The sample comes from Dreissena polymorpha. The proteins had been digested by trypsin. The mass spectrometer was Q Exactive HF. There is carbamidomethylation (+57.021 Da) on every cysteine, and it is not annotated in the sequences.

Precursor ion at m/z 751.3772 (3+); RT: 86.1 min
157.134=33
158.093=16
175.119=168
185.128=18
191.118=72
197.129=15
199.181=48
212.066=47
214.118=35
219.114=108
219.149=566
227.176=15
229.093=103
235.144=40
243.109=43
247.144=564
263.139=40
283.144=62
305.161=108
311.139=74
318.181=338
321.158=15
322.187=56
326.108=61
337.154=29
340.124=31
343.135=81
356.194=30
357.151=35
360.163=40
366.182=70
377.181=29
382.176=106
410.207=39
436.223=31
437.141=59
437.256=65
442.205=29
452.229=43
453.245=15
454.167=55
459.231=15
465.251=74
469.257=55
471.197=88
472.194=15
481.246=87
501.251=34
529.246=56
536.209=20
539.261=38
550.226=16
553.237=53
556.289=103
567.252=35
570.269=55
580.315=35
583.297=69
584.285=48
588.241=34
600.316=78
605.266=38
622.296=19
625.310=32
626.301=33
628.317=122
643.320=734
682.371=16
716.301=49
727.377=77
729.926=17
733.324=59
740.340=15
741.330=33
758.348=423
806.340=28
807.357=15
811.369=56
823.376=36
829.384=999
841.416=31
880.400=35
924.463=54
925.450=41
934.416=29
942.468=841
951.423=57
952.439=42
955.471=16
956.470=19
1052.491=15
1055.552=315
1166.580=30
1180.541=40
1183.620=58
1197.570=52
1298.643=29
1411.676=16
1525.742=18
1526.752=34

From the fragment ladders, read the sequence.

A precursor at m/z 751.3772 with charge 3+ means a neutral mass of 2251.110 Da.

y series | from C-terminus | start H2O + H+ (19.018):
y1 175.119: +156.101 = R
y2 322.187: +147.068 = F
y3 469.257: +147.070 = F
y4 556.289: +87.032 = S
y5 643.320: +87.031 = S
y6 758.348: +115.028 = D
y7 829.384: +71.036 = A
y8 942.468: +113.084 = L/I
y9 1055.552: +113.084 = L/I
y10 1183.620: +128.068 = Q
y ion 1525.742: +342.122 = a stretch of undetermined residues
From: last y ion; to: whole peptide (MH+); difference: 726.38 = a stretch of undetermined residues

Starting from a proton (1.007), the b series reads from the N-terminus:
b2 247.144: +246.137 = possibly F + V
b3 318.181: +71.037 = A
b4 465.251: +147.070 = F
b5 628.317: +163.066 = Y
b6 727.377: +99.060 = V
b8 955.471: +228.094 = possibly D + L/I, or E + V, or M + P, or N + N
b10 1197.570: +242.099 = possibly N + Q

The complement of y 1183.620 lies 114.03 from b 955.471: N

Putting the steps together: [246.137]AFYV[228.094]NQLLADSSFFR. This is not a full sequence. Any L could be I.

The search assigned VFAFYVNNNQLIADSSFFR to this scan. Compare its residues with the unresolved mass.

246.137: VF, 246.137 by calculation
228.094: NN, 228.086 by calculation
The peptide's calculated mass is 2251.106 Da.

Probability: 0.99
Ions assigned: 175.119: y1, 322.187: y2, 469.257: y3, 556.289: y4, 643.320: y5, 758.348: y6, 829.384: y7, 942.468: y8, 1055.552: y9, 1183.620: y10, 1525.742: y13, 247.144: b2, 318.181: b3, 465.251: b4, 628.317: b5, 727.377: b6, 955.471: b8, 1197.570: b10, 158.093: y1-NH3, 305.161: y2-NH3, 452.229: y3-NH3, 539.261: y4-NH3, 625.310: y5-H2O, 740.340: y6-H2O, 811.369: y7-H2O, 924.463: y8-H2O, 925.450: y8-NH3, 1166.580: y10-NH3, 1052.491: b9-NH3, 1180.541: b10-NH3, 219.149: a2, 437.256: a4, 600.316: a5, 157.134: int(IA-CO), 185.128: int(IA), 191.118: int(FA-CO), 199.181: int(LI-CO), 214.118: int(VN), 219.114: int(FA), 227.176: int(LI), 229.093: int(NN), 235.144: int(YV-CO), 243.109: int(NQ), 263.139: int(YV), 283.144: int(FY-CO), 311.139: int(FY), 343.135: int(NNN), 356.194: int(NQL), 357.151: int(NNQ), 366.182: int(FAF), 377.181: int(YVN), 382.176: int(AFY), 410.207: int(FYV), 442.205: int(VNNN), 471.197: int(NNNQ), 481.246: int(AFYV), 529.246: int(FAFY), 956.470: b8 iso1